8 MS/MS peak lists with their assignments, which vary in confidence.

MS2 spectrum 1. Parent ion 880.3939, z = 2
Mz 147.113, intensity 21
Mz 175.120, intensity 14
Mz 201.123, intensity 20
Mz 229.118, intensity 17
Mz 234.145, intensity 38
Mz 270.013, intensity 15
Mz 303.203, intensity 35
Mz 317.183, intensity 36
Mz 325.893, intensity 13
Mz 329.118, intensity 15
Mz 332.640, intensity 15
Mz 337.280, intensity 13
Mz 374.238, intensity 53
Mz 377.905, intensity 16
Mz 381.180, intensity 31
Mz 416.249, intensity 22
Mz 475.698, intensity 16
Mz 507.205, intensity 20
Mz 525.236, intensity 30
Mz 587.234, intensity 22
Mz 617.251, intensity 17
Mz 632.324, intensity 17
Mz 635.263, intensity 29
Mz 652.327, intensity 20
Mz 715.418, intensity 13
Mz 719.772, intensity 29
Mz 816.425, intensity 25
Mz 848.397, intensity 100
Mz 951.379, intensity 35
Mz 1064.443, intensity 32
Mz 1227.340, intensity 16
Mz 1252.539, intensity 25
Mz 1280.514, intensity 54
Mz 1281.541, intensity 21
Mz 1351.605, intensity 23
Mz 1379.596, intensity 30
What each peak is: 147.11 = y1, 234.15 = y2, 381.18 = y3, 587.23 = b5, 951.38 = b8, 1064.44 = b9, 1280.51 = b11, 1379.60 = b12, 317.18 = y3-CH4SO, 416.25 = y4-CH4SO, 632.32 = y6-CH4SO, 1252.54 = a11, 1351.61 = a12
Proposed peptides:
1. GREDESYNISEVM[Oxidation]SK (prob. 99%)
Chemical formula: C71H114N20O30S
Cleavages seen: 7 of 14
Protein match: Lymphoid-specific helicase (HELLS, Q9NRZ9)

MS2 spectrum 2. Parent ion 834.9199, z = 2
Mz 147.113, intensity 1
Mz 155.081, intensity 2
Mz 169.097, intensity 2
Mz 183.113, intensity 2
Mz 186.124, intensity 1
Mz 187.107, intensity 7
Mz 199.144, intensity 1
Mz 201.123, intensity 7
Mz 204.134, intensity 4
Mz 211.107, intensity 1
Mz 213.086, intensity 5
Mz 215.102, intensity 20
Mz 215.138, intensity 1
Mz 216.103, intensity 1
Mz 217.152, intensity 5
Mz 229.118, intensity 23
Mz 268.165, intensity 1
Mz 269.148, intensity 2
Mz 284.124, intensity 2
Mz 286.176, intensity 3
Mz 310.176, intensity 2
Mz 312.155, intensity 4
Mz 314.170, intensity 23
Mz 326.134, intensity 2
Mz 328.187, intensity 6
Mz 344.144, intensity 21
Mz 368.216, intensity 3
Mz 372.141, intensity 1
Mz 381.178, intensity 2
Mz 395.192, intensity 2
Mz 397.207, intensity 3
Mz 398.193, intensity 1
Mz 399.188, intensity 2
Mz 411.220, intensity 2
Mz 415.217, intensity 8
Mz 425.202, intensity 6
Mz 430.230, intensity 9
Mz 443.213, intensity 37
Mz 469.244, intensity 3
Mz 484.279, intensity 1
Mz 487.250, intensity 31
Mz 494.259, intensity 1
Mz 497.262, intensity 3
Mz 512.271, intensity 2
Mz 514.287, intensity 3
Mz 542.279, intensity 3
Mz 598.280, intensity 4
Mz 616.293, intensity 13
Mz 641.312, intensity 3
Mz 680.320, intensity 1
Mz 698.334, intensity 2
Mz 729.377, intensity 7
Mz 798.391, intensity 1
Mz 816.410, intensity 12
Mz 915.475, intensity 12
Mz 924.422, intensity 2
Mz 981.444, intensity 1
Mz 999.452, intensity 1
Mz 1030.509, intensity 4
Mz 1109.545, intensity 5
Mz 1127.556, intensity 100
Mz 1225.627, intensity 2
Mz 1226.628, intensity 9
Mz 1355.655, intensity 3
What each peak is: 147.11 = y1, 204.13 = y2, 430.23 = y4, 487.25 = y5, 616.29 = y6, 729.38 = y7, 816.41 = y8, 915.48 = y9, 1030.51 = y10, 1127.56 = y11, 1226.63 = y12, 1355.66 = y13, 215.10 = b2, 314.17 = b3, 443.21 = b4, 542.28 = b5, 186.12 = y2-H2O, 469.24 = y5-H2O, 598.28 = y6-H2O, 798.39 = y8-H2O, 1109.55 = y11-H2O, 425.20 = b4-H2O, 187.11 = a2, 286.18 = a3, 415.22 = a4, 514.29 = a5, 155.08 = internal GP, 183.11 = internal SL-H2O, 201.12 = internal SL, 211.11 = internal VE-H2O, 213.09 = internal PD, 229.12 = internal VE, 284.12 = internal EGP, 310.18 = internal VEV-H2O, 312.16 = internal VPD, 326.13 = internal DVE-H2O, 328.19 = internal VEV, 344.14 = internal DVE, 397.21 = internal LEGP, 399.19 = internal PDVS, 512.27 = internal PDVSL, 641.31 = internal PDVSLE, 216.10 = b2 M+1
Proposed peptides:
1. VDVEVPDVSLEGPEGK (prob. 99%)
Chemical formula: C72H117N17O28
Cleavages seen: 13 of 15
Protein match: Neuroblast differentiation-associated protein AHNAK (AHNAK, Q09666)

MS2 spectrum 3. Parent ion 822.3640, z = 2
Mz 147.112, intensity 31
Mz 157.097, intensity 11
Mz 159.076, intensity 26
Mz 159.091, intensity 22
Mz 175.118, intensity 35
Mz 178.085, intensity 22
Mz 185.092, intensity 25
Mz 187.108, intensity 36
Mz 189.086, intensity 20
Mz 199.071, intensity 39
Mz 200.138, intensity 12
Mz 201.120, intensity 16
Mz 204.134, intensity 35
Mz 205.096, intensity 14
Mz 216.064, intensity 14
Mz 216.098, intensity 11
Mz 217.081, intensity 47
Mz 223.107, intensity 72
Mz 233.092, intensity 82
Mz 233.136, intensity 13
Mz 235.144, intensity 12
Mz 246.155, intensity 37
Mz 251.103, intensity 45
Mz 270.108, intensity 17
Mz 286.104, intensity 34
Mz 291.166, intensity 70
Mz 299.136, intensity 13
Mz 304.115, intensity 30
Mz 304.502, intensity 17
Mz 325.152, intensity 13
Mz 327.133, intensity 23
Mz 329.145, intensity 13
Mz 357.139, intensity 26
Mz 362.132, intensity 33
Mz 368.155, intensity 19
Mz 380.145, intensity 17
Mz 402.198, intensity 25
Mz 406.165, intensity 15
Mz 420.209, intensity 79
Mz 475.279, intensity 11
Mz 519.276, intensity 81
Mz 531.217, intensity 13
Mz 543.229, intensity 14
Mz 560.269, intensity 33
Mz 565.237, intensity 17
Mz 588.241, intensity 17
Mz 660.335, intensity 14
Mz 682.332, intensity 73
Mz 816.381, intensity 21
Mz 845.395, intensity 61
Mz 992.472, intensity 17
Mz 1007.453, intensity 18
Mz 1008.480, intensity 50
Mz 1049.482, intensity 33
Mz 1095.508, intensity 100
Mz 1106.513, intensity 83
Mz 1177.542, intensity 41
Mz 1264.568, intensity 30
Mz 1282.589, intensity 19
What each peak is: 147.11 = y1, 204.13 = y2, 291.17 = y3, 420.21 = y4, 519.28 = y5, 682.33 = y6, 845.40 = y7, 992.47 = y8, 1049.48 = y9, 1106.51 = y10, 1177.54 = y11, 1264.57 = y12, 251.10 = b2, 380.15 = b3, 187.11 = y2-NH3, 402.20 = y4-H2O, 233.09 = b2-H2O, 362.13 = b3-H2O, 223.11 = a2, 159.08 = internal SA, 189.09 = internal SE-CO, 199.07 = internal SE-H2O, 205.10 = internal GF, 216.10 = internal SAG, 217.08 = internal SE, 286.10 = internal SES-H2O, 299.14 = internal YY-CO, 304.12 = internal SES, 327.13 = internal YY
Proposed peptides:
1. YSESAGGFYYVESGK (prob. 99%)
Chemical formula: C75H102N16O26
Cleavages seen: 13 of 14
Protein match: Nuclear pore complex protein Nup160 (NUP160, Q12769)

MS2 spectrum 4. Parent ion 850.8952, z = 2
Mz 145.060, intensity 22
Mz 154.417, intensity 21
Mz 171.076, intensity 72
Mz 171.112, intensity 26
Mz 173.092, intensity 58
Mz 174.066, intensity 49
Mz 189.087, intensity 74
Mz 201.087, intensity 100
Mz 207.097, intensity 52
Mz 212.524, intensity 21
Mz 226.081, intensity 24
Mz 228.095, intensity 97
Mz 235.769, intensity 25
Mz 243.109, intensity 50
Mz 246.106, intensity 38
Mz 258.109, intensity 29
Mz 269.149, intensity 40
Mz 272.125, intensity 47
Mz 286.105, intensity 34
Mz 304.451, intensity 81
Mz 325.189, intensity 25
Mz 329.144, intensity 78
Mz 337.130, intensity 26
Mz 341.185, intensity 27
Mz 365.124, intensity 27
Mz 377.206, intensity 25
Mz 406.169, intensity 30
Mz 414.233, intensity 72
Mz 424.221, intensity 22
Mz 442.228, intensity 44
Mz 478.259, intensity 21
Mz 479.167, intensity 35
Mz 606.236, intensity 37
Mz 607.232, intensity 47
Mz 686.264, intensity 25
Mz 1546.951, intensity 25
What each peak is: 377.21 = y3, 478.26 = y4, 226.08 = b2
Proposed peptides:
1. [Gln->pyro-Glu]-QNADPQAVTM[Oxidation]PATETK (prob. 60%)
2. something unlisted (prob. 40%)

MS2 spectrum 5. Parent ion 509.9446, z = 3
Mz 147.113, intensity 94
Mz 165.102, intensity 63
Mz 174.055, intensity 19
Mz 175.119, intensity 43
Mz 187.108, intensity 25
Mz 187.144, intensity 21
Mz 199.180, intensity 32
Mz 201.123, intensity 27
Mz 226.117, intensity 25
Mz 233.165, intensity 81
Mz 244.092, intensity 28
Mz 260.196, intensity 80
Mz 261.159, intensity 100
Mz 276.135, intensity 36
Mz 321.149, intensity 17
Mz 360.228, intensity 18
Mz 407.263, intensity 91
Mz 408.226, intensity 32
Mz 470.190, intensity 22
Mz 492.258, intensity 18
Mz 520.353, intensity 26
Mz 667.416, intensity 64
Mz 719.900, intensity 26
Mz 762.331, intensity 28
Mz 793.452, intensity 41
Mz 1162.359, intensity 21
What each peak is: 147.11 = y1, 260.20 = y2, 407.26 = y3, 520.35 = y4, 667.42 = y5, 276.14 = b2, 762.33 = b6, 360.23 = internal VFI, 408.23 = internal FIF
Proposed peptides:
1. FQDKDQVFIFLK (prob. 99%)
Chemical formula: C74H110N16O19
Cleavages seen: 7 of 11
Protein match: General transcription factor 3C polypeptide 1 (GTF3C1, Q12789)

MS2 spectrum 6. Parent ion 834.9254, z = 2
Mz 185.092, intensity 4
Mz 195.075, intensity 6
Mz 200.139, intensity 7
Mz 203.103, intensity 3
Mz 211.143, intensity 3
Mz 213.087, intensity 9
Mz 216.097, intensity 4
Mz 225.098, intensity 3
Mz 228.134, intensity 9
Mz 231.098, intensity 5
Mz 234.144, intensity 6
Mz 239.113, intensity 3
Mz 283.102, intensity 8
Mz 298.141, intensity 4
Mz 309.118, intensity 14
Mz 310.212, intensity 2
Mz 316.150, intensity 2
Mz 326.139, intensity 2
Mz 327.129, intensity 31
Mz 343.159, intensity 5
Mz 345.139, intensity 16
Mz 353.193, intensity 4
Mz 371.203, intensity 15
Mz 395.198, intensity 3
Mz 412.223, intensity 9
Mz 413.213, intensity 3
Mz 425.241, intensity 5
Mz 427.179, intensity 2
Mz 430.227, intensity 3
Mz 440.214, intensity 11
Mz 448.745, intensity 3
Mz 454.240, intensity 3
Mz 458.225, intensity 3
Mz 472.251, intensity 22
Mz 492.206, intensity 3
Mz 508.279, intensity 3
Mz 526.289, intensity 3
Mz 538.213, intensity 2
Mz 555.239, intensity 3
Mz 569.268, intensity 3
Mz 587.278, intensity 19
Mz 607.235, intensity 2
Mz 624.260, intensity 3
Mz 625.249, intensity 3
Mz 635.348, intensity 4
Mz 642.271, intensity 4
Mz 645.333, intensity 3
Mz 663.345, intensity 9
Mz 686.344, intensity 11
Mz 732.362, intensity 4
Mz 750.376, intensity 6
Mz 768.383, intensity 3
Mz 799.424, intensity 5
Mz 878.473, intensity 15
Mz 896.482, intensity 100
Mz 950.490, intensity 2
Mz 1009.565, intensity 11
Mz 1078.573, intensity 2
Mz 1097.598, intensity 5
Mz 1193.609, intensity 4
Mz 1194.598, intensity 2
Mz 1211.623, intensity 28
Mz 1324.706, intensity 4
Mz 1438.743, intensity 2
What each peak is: 234.14 = y2, 371.20 = y3, 472.25 = y4, 587.28 = y5, 686.34 = y6, 799.42 = y7, 896.48 = y8, 448.75 = y8 2+, 1009.57 = y9, 1211.62 = y11, 1324.71 = y12, 1438.74 = y13, 231.10 = b2, 345.14 = b3, 458.23 = b4, 353.19 = y3-H2O, 454.24 = y4-H2O, 569.27 = y5-H2O, 878.47 = y8-H2O, 1193.61 = y11-H2O, 1194.60 = y11-NH3, 213.09 = b2-H2O, 327.13 = b3-H2O, 440.21 = b4-H2O, 555.24 = b5-H2O, 642.27 = b6-H2O, 203.10 = a2, 430.23 = a4, 200.14 = internal NL-CO, 211.14 = internal LP, 216.10 = internal TN, 225.10 = internal HS, 228.13 = internal NL, 239.11 = internal TH, 298.14 = internal LDS-H2O, 310.21 = internal PLV, 316.15 = internal LDS, 343.16 = internal NLD, 425.24 = internal PLVD, 526.29 = internal PLVDT, 663.35 = internal PLVDTH
Proposed peptides:
1. ETNLDSLPLVDTHSK (prob. 99%)
Chemical formula: C71H117N19O27
Cleavages seen: 11 of 14
Protein match: Vimentin (VIM, P08670)

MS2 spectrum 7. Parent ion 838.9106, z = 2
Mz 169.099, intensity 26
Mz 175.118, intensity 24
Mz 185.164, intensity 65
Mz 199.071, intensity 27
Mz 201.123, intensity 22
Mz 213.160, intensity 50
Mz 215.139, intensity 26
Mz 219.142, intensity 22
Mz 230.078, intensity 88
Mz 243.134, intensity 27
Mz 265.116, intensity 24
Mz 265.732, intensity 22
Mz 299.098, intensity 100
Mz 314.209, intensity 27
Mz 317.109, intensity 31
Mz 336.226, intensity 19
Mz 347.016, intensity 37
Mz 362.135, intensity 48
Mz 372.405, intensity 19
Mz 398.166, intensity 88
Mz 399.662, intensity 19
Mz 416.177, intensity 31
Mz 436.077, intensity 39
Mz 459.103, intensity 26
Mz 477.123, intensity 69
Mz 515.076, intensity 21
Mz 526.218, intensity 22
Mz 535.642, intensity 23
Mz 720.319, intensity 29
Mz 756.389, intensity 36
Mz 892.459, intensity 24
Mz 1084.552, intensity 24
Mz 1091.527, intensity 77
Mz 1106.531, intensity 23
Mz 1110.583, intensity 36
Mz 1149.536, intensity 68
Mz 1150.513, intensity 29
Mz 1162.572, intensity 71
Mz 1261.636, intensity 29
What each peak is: 1091.53 = y11, 1162.57 = y12, 1261.64 = y13, 230.08 = b2, 317.11 = b3, 416.18 = b4, 299.10 = b3-H2O, 398.17 = b4-H2O
Proposed peptides:
1. NDSVVAGGGAIEMELSK (prob. 90%)
Chemical formula: C69H117N19O27S
Cleavages seen: 5 of 16
Protein match: T-complex protein 1 subunit eta (CCT7, Q99832)

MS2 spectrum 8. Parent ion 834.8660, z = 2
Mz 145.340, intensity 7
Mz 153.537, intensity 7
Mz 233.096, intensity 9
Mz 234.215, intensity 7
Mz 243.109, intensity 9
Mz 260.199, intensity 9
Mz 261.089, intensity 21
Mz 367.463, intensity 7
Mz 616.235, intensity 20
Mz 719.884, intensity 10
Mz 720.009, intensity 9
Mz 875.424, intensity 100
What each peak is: 260.20 = y2, 875.42 = y8, 261.09 = b2, 233.10 = a2, 616.24 = internal PSMQGD
Proposed peptides:
1. MEADM[Oxidation]SIPSMQGDLK (prob. 60%)
2. something unlisted (prob. 40%)

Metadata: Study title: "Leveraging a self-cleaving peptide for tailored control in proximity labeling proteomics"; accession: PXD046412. The sample under study is from Homo sapiens. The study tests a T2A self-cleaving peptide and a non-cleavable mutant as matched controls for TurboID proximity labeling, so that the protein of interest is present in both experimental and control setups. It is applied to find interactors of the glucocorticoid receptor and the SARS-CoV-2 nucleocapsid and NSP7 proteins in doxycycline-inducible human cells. Digest: trypsin. The spectra were recorded on Q Exactive HF. Peaks come from MaxQuant's processed lists, in which most multiply charged fragments are given as 1+.